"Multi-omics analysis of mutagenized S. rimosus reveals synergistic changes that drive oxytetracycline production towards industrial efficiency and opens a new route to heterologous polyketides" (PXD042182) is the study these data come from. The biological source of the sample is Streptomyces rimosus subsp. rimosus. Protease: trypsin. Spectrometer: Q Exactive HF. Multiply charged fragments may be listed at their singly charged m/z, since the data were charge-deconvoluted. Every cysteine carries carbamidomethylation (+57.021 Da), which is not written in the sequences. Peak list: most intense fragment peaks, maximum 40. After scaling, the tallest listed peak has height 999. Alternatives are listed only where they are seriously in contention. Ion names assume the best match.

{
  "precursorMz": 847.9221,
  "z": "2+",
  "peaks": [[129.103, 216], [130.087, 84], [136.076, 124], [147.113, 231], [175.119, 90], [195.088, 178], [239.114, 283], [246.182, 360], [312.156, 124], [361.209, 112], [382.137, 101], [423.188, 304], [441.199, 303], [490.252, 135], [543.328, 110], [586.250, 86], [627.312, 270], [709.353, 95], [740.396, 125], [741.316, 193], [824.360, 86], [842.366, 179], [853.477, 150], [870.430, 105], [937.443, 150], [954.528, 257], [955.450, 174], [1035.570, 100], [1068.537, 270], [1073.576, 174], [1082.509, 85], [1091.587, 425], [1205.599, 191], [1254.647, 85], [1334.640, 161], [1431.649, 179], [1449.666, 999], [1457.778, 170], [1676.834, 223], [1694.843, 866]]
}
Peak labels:
147.113: y(1)
246.182: y(2)
361.209: y(3)
490.252: y(4)
627.312: y(5)
740.396: y(6)
853.477: y(7)
954.528: y(8)
1091.587: y(9)
1254.647: y(10)
441.199: b(4)
741.316: b(6)
842.366: b(7)
955.450: b(8)
1068.537: b(9)
1205.599: b(10)
1334.640: b(11)
1449.666: b(12)
129.103: y(1)-H2O
130.087: y(1)-NH3
1073.576: y(9)-H2O
423.188: b(4)-H2O
586.250: b(5)-H2O
824.360: b(7)-H2O
937.443: b(8)-H2O
1431.649: b(12)-H2O
312.156: a(3)
1694.843: precursor
239.114: int HT
382.137: int HED
136.076: immonium Y
Interpretation: (pyro)-QDITYHTLLHEDVK
Confidence in the match: very high
Elemental formula: C76H115N19O25 | Calculated monoisotopic mass: 1693.8312 Da | Error: -0.9 ppm | Bond coverage: 10 of 13 | Protein's organism: Streptomyces rimosus | Observed mass: 1693.830 Da | Order not shown by the fragments: Q1-T4